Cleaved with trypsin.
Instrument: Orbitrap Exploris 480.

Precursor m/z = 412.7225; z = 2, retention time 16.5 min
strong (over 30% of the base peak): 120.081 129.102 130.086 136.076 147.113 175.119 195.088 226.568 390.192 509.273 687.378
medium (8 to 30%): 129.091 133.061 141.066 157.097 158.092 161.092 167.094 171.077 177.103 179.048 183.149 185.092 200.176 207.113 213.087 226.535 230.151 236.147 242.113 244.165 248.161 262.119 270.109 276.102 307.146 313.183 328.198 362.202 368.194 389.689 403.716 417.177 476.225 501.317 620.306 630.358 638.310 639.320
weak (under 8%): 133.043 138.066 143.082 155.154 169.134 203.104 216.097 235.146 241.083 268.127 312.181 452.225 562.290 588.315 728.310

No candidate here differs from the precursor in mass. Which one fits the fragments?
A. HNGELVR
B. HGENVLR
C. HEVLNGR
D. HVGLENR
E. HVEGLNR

(B)

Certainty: 95%
Fragment ions: 687.38 y6 | 195.09 b2 | 175.12 y1 | 501.32 y4 | 630.36 y5 | 167.09 a2 | 403.72 precursor-H2O 2+ | 158.09 y1-NH3